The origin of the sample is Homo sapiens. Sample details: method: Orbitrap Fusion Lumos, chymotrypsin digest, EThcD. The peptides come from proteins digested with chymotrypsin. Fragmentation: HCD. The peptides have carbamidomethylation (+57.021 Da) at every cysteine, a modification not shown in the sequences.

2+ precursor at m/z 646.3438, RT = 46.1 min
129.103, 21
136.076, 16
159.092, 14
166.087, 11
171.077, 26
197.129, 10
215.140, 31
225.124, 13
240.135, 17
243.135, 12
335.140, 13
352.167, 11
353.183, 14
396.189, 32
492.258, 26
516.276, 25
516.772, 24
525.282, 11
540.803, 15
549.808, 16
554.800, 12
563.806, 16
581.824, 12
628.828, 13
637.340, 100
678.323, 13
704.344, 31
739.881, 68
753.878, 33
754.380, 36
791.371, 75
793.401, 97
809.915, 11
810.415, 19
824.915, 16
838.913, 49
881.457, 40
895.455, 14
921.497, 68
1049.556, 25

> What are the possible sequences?
ELQKGERVWF
Conf.: high

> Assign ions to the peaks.
ion	m/z
y1	166.087
y2	352.167
y6	793.401
y7	921.497
y8	1049.556
y8++	525.282
y9++	581.824
b2	243.135
b9++	563.806
y8-H2O++	516.276
y8-NH3++	516.772
b2-H2O	225.124
b3-H2O	353.183
b9-H2O++	554.800
a2	215.140
prec-H2O++	637.340
imm(W)	159.092